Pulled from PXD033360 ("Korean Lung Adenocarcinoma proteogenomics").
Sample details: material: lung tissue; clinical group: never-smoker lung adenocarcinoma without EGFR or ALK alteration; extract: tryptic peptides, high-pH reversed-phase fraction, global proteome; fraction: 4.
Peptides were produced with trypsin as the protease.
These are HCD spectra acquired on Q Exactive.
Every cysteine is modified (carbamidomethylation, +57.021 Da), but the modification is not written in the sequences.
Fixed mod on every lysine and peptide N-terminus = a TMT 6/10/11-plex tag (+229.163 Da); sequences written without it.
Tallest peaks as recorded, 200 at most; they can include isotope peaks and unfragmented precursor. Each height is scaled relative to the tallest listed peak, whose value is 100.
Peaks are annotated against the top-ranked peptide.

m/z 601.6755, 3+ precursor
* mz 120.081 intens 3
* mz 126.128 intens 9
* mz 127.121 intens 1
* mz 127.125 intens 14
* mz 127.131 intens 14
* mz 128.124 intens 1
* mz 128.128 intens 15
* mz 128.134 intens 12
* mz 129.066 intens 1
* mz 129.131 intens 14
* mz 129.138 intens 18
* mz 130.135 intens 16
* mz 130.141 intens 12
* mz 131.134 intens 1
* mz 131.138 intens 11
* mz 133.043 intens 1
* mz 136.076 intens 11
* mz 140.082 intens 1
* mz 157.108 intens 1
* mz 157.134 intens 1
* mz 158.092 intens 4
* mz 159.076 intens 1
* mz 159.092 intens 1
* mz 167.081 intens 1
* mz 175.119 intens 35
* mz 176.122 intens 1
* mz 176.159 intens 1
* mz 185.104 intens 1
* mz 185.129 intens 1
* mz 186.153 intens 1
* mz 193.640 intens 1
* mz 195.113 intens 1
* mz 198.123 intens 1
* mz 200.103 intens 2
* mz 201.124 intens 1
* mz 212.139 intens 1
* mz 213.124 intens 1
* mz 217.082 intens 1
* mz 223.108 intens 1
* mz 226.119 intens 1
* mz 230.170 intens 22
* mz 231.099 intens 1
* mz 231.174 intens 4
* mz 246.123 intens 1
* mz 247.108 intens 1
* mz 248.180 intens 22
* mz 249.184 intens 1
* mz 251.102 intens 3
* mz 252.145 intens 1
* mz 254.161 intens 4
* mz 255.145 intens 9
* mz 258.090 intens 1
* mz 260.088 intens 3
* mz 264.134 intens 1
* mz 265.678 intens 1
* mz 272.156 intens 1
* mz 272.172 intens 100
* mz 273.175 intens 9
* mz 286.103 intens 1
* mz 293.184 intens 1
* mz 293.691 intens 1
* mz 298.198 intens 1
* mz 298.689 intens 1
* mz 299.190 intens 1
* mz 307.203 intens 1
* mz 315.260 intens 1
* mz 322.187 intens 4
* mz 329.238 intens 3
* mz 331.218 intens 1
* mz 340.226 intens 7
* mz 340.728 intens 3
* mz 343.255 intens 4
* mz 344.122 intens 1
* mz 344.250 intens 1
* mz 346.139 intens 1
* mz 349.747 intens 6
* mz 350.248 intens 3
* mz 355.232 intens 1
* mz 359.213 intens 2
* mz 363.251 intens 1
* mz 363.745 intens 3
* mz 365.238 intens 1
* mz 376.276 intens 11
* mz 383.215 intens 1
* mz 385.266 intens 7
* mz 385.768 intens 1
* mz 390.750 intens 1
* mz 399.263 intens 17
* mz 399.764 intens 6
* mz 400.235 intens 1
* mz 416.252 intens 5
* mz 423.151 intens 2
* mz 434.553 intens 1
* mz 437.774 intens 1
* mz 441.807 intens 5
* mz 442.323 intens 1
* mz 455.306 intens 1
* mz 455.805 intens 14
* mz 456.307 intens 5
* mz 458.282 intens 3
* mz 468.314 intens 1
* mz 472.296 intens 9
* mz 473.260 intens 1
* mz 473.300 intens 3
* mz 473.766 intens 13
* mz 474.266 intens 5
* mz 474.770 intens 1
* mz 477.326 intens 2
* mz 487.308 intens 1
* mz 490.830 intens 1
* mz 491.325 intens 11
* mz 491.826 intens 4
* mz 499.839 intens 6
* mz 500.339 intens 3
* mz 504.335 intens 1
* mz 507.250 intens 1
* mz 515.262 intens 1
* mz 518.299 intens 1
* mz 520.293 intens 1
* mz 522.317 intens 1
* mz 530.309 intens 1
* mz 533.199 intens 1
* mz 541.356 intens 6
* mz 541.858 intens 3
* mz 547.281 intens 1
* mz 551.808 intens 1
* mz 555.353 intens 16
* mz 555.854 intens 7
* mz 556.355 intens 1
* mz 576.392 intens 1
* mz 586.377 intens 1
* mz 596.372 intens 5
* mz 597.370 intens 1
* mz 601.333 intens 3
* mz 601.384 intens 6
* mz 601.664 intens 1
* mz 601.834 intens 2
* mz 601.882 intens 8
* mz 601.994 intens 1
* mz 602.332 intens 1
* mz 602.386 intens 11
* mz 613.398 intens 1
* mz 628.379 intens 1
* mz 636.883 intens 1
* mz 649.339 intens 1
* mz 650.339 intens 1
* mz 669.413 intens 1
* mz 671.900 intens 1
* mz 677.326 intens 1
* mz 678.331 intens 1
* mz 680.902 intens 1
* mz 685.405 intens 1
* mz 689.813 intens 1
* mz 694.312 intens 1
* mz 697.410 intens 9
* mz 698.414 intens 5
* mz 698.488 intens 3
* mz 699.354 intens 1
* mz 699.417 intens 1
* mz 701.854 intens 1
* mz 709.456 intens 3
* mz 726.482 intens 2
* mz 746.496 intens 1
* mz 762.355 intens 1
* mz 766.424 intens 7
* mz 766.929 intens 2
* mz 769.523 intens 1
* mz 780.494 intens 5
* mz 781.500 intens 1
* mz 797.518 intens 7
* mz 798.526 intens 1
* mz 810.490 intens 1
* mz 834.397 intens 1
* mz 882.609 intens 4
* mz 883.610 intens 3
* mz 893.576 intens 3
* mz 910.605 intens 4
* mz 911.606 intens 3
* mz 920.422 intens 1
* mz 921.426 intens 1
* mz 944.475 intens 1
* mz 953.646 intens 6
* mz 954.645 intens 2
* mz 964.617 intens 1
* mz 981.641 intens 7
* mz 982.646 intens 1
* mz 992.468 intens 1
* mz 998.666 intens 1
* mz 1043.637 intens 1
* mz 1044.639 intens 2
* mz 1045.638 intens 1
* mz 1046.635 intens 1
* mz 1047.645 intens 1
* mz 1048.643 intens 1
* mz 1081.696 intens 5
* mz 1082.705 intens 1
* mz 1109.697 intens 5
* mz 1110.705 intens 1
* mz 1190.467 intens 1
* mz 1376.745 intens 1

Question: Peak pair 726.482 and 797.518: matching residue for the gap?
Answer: The gap is 71.036, which matches alanine (A), residue mass 71.037.

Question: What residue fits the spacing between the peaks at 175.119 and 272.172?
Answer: The difference is 97.053, which corresponds to proline (P), residue mass 97.053.

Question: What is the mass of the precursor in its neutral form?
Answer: Take the m/z, subtract 1.00728, multiply what remains by 3, and you get 1802.005 Da.

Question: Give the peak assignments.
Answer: 272.172 y(2)+, 175.119 y(1)+, 230.170 tag ion, 129.138 tag reporter, 399.263 b(5)++, 555.353 b(8)++, 130.135 tag reporter, 128.128 tag reporter, 455.805 b(6)++, 129.131 tag reporter, 127.125 tag reporter, 127.131 tag reporter, 128.134 tag reporter, 130.141 tag reporter, 491.325 b(7)++, 136.076 immonium Y, 131.138 tag reporter, 255.145 y(2)-NH3+, 273.175 y(2)+ iso1, 126.128 tag reporter, 555.854 b(8)++ iso1, 766.424 b(12)++, 797.518 b(5)+, 981.641 b(7)+, 399.764 b(5)++ iso1, 953.646 a(7)+, 780.494 b(5)-NH3+, 1109.697 b(8)+, 596.372 b(3)-NH3+, 456.307 b(6)++ iso1, 910.605 b(6)+, 158.092 y(1)-NH3+, 882.609 a(6)+, 254.161 y(2)-H2O+, 231.174 tag ion iso1, 491.826 b(7)++ iso1, 251.102 internal-YS, 698.488 a(4)+, 911.606 b(6)+ iso1, 260.088 internal-SGD, 363.745 b(4)++, 709.456 b(4)-NH3+, 883.610 a(6)+ iso1, 893.576 b(6)-NH3+, 766.929 b(12)++ iso1, 726.482 b(4)+, 200.103 internal-AQ, 954.645 a(7)+ iso1, 423.151 internal-YSGD, 982.646 b(7)+ iso1, 1110.705 b(8)+ iso1, 798.526 b(5)+ iso1, 556.355 b(8)++ iso2, 694.312 y(6)+, 298.689 b(3)-NH3++, 769.523 a(5)+, 781.500 b(5)-NH3+ iso1, 636.883 b(9)++, 613.398 b(3)+, 307.203 b(3)++, 468.314 b(2)-NH3+, 390.750 b(5)-NH3++, 223.108 internal-YS-CO, 176.122 y(1)+ iso1, 355.232 b(4)-NH3++, 964.617 b(7)-NH3+, 597.370 b(3)-NH3+ iso1, 157.108 y(1)-H2O+, 127.121 tag reporter, 185.129 internal-IA, 128.124 tag reporter, 131.134 tag reporter, 299.190 b(3)-NH3++ iso1, 298.198 b(3)-H2O++, 193.640 b(1)++, 157.134 internal-IA-CO

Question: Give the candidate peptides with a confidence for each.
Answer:
  RVQIALAQYSGDPR | 0.99

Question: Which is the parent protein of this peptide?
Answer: Collagen alpha-1(XII) chain (COL12A1, Q99715), residues 1235 to 1248.

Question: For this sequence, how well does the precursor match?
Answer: The calculated m/z is 601.6740, so the error is +2.5 ppm.

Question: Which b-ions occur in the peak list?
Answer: b1, b3, b4, b5, b6, b7, b8, b9 and b12.

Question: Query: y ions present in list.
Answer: y1, y2 and y6.